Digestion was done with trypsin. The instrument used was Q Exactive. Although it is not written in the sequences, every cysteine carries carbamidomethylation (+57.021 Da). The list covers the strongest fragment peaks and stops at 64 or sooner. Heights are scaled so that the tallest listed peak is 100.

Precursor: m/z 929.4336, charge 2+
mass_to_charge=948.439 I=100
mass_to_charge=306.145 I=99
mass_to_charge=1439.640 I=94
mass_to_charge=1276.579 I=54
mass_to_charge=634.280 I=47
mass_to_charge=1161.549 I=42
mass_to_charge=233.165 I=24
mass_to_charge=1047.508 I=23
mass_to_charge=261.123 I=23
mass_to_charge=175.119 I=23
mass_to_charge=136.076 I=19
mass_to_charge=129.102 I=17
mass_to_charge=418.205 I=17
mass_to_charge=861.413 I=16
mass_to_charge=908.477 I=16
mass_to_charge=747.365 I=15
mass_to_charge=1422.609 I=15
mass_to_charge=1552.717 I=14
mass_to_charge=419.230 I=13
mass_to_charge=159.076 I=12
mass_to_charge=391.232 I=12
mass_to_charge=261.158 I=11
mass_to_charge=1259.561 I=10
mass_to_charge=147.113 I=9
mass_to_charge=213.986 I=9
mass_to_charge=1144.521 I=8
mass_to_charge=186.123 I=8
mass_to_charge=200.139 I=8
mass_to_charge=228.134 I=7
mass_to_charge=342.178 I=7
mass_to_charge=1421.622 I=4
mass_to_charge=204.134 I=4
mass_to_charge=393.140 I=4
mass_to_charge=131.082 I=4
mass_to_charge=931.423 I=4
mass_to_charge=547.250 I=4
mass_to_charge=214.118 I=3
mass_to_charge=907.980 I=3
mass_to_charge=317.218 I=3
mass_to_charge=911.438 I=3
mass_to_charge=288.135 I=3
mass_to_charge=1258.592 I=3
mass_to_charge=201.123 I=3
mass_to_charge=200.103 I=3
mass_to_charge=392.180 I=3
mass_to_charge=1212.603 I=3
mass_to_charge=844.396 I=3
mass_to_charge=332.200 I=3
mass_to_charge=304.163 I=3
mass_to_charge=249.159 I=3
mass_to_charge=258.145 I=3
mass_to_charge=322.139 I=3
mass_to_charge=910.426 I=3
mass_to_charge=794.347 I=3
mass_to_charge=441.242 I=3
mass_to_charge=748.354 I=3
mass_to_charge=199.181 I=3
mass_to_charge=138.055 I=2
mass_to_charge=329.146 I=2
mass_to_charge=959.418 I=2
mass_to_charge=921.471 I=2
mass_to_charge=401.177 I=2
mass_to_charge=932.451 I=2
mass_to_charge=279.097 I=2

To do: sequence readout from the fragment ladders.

The neutral mass of the precursor (m/z 929.4336, 2+) is 1856.853 Da.

Stepping through the y ions from the C-terminus, beginning from water plus a proton (19.018):
y1 175.119: +156.101 = R
y2 304.163: +129.044 = E
y3 418.205: +114.042 = N
y4 547.250: +129.045 = E
y5 634.280: +87.030 = S
y6 747.365: +113.085 = L/I
y7 861.413: +114.048 = N
y8 948.439: +87.026 = S
y9 1047.508: +99.069 = V
y10 1161.549: +114.041 = N
y11 1276.579: +115.030 = D
y12 1439.640: +163.061 = Y
y13 1552.717: +113.077 = L/I
From the last y ion up to MH+: 305.14 = a gap of unknown composition

Beginning at a proton (1.007), read the b ions from the N-terminus:
b2 159.076: +158.069 = maybe A + S, or G + T; order not shown
b3 306.145: +147.069 = F
b4 419.230: +113.085 = L/I
b? 910.426: +491.196 = a gap of unknown composition

So far the sequence reads <158.069>FLYDNVSNLSENER, with masses in place of the unread parts. L stands for leucine or isoleucine, which have the same mass.

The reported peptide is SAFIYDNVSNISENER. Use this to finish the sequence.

- SA: calculated 158.069, observed 158.069
Calculated mass 1856.854 Da; observed 1856.853 Da.

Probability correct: 99%
Peak annotations: 131.08 a2+ | 136.08 immonium Y | 159.08 b2+ | 175.12 y1+ | 186.12 int. NV-CO | 200.14 int. NI-CO | 201.12 int. IS | 214.12 int. NV | 228.13 int. NI | 233.17 int. FI-CO | 261.16 int. FI | 279.10 int. YD | 288.14 b3-H2O+ | 304.16 y2+ | 306.15 b3+ | 329.15 int. DNV | 391.23 a4+ | 392.18 int. IYD | 393.14 int. YDN | 401.18 y3-NH3+ | 418.21 y3+ | 419.23 b4+ | 547.25 y4+ | 634.28 y5+ | 747.37 y6+ | 861.41 y7+ | 910.43 b8+ | 948.44 y8+ | 1047.51 y9+ | 1144.52 y10-NH3+ | 1161.55 y10+ | 1259.56 y11-NH3+ | 1276.58 y11+ | 1421.62 y12-H2O+ | 1422.61 y12-NH3+ | 1439.64 y12+ | 1552.72 y13+